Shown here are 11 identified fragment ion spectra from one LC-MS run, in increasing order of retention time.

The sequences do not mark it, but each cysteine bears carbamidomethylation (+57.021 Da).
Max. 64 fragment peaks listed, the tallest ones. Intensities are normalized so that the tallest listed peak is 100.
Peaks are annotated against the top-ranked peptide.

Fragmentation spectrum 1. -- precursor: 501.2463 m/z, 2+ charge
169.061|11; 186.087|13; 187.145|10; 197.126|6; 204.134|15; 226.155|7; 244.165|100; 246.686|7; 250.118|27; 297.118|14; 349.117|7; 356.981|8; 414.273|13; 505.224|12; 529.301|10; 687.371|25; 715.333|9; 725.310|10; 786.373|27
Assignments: 244.165 y2, 414.273 y4, 529.301 y5, 687.371 y7, 226.155 y2-H2O, 169.061 b2-H2O, 297.118 b3-H2O, 186.087 int GQ
Peptide call: EGQSADGLPK
Estimated confidence: probable

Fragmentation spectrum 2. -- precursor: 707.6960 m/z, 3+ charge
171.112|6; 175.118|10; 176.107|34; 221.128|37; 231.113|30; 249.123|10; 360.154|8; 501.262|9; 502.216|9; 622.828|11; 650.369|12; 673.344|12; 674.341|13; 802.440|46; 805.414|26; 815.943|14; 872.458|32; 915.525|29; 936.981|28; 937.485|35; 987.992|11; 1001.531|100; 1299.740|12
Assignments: 175.118 y1, 805.414 y7, 1001.531 y9, 1299.740 y12, 650.369 y12²⁺, 872.458 y16²⁺, 936.981 y17²⁺, 249.123 b2, 231.113 b2-H2O, 360.154 b3-H2O, 221.128 a2, 171.112 int GI, 937.485 y17²⁺ 13C
Peptide call: FTENCGIGIKPVSQEGTKR
Estimated confidence: probable

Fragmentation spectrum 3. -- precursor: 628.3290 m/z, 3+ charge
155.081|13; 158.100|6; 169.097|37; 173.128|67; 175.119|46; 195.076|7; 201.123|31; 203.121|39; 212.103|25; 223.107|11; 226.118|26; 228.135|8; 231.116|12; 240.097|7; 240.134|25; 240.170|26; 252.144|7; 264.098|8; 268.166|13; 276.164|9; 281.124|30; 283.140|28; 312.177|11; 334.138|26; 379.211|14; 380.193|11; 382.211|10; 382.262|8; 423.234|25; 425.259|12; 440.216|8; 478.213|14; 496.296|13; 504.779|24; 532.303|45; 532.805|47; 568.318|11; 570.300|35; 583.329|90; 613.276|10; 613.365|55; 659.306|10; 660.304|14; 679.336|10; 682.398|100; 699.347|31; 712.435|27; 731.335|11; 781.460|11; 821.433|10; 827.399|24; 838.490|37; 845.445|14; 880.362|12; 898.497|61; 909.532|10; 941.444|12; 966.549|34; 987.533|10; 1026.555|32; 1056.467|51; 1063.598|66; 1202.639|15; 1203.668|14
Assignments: 175.119 y1, 312.177 y2, 425.259 y3, 496.296 y4, 583.329 y5, 682.398 y6, 781.460 y7, 838.490 y8, 909.532 y9, 966.549 y10, 1063.598 y11, 532.303 y11²⁺, 212.103 b2, 195.076 b2-NH3, 281.124 b3-H2O, 380.193 b4-H2O, 731.335 b7-H2O, 226.118 int APG, 228.135 int AGV, 283.140 int PGAG, 382.211 int PGAGV, 532.805 y11²⁺ 13C
Peptide call: NPSVSYTAPGAGVVSAIHR
Estimated confidence: secure

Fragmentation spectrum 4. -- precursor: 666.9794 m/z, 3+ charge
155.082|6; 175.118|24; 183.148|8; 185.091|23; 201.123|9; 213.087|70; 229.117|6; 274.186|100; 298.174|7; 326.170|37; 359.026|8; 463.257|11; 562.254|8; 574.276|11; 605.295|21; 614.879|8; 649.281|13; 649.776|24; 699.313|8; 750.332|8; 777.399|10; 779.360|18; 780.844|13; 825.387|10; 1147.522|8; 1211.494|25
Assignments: 175.118 y1, 274.186 y2, 1211.494 y9, 649.776 y10²⁺, 699.313 y11²⁺, 780.844 y12²⁺, 326.170 b3, 1147.522 y9-CH4SO, 183.148 a2, 298.174 a3, 185.091 int SP, 201.123 int DI-CO, 213.087 int PD, 229.117 int DI, 463.257 int IYVS
Peptide call: IPDIYVSPYHYM[Oxidation]DDVR
Estimated confidence: probable

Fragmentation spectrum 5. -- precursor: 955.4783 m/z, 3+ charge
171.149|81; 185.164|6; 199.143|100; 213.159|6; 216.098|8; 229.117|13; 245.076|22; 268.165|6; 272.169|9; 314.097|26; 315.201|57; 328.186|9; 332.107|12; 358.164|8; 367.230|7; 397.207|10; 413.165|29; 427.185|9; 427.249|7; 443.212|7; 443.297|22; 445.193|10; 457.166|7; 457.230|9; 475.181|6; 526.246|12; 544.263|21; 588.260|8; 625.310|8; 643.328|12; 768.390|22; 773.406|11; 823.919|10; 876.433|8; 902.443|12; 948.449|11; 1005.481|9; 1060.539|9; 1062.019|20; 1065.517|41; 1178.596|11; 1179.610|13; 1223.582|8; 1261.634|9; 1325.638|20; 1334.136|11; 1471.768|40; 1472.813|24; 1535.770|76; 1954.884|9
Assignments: 315.201 y3, 443.297 y4, 773.406 y7, 902.443 y8, 1065.517 y9, 1178.596 y10, 1325.638 y11, 1535.770 y13, 768.390 y13²⁺, 1005.481 y18²⁺, 1062.019 y19²⁺, 199.143 b2, 427.249 b4, 643.328 b6, 443.212 y8-NH3²⁺, 1261.634 y11-CH4SO, 1471.768 y13-CH4SO, 625.310 b6-H2O, 171.149 a2, 185.164 int VI-CO, 213.159 int VI, 216.098 int SQ, 229.117 int ID, 245.076 int DE, 314.097 int DES-H2O, 328.186 int VID, 332.107 int DES, 445.193 int IDES, 457.230 int VIDE
Peptide call: VVIDESVIDGSSQPLM[Oxidation]IYENSEKPAK
Estimated confidence: secure

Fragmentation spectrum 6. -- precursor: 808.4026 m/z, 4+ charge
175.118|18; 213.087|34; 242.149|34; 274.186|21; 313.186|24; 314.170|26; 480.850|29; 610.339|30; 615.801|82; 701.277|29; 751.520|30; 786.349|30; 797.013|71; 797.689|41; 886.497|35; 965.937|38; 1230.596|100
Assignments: 175.118 y1, 274.186 y2, 1230.596 y10, 615.801 y10²⁺, 965.937 y16²⁺, 242.149 b3, 313.186 b4, 213.087 int PD, 314.170 int IAE, 701.277 int PDFPED
Peptide call: GAIAELQGLGYKVPDFPEDPQTDEEKEVR
Estimated confidence: probable

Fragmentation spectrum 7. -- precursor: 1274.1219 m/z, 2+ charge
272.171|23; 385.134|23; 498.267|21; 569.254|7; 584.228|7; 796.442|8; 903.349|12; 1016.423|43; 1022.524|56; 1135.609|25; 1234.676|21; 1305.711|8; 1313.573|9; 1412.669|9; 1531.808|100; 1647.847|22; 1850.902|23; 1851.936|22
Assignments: 272.171 y2, 498.267 y4, 1022.524 y9, 1135.609 y10, 1234.676 y11, 1305.711 y12, 1531.808 y14, 569.254 b6, 1016.423 b10, 1313.573 b13, 385.134 int PDGD, 584.228 int PDGDAQ
Peptide call: IPDGDAQGFDPEAVLPEVAQPEPR
Estimated confidence: probable

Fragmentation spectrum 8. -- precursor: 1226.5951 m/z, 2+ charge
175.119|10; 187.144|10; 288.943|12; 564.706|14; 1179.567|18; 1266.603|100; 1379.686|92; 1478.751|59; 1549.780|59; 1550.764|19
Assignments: 175.119 y1, 1179.567 y10, 1266.603 y11, 1379.686 y12, 1478.751 y13, 1549.780 y14, 187.144 a2
Peptide call: TIQTDTNEAVISMEQTTSEVVR
Estimated confidence: probable

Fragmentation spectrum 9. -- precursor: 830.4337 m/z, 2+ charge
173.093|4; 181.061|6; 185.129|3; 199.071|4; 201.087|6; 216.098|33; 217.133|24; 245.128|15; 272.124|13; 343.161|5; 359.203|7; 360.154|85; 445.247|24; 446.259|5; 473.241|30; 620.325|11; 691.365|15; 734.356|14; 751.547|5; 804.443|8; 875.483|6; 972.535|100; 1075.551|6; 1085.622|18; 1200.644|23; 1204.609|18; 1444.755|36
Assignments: 446.259 y4, 620.325 y6, 691.365 y7, 804.443 y8, 875.483 y9, 972.535 y10, 1085.622 y11, 1200.644 y12, 1444.755 y14, 216.098 b2, 199.071 b2-NH3, 185.129 int AL, 217.133 int PF-CO, 245.128 int PF, 360.154 int PFD, 473.241 int PFDL
Peptide call: SQPFDLPALASSLADK
Estimated confidence: secure

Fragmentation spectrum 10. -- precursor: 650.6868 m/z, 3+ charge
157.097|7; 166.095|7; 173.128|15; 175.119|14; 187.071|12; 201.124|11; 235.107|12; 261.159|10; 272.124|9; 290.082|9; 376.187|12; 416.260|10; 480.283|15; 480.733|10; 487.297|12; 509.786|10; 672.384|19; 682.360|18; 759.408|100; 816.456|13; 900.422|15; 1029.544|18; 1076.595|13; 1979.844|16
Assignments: 175.119 y1, 416.260 y4, 487.297 y5, 672.384 y7, 759.408 y8, 1029.544 y12, 376.187 b3, 235.107 a2, 157.097 int VG, 173.128 int VT-CO, 201.124 int VT, 261.159 int IF
Peptide call: FDIFVTVVGGGVSGQAGAIR
Estimated confidence: probable

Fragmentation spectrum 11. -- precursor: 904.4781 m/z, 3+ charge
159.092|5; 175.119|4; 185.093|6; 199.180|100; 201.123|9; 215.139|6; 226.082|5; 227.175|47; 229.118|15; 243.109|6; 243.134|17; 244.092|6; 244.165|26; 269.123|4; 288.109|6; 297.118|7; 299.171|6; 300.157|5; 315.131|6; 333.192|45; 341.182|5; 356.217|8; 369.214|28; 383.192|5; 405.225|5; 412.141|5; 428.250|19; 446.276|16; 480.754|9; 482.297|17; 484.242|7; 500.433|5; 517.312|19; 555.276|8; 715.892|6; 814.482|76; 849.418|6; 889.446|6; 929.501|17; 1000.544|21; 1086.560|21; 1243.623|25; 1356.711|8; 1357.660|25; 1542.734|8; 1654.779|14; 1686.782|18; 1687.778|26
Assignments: 333.192 y2, 446.276 y3, 517.312 y4, 814.482 y7, 929.501 y8, 1000.544 y9, 227.175 b2, 356.217 b3, 199.180 a2, 185.093 int PS, 201.123 int SL, 215.139 int TL, 226.082 int EGG-H2O, 243.109 int NQ, 243.134 int LE, 244.092 int EGG, 300.157 int LEG, 315.131 int QAD, 369.214 int PSLA, 405.225 int PGLH, 482.297 int PSLAI, 159.092 imm(W)
Peptide call: LLEGGAPGLHFYTLNQADPSLAIWK
Estimated confidence: probable

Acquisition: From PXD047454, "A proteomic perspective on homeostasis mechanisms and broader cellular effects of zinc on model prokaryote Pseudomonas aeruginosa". Sample species: Pseudomonas aeruginosa PAO1. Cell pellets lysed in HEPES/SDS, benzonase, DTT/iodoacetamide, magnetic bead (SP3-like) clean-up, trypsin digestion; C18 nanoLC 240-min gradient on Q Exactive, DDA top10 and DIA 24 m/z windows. The sample: material: cells; medium: M9 minimal medium; time: 16 h (mid-log phase). Proteins were proteolysed with trypsin. Instrument: Q Exactive.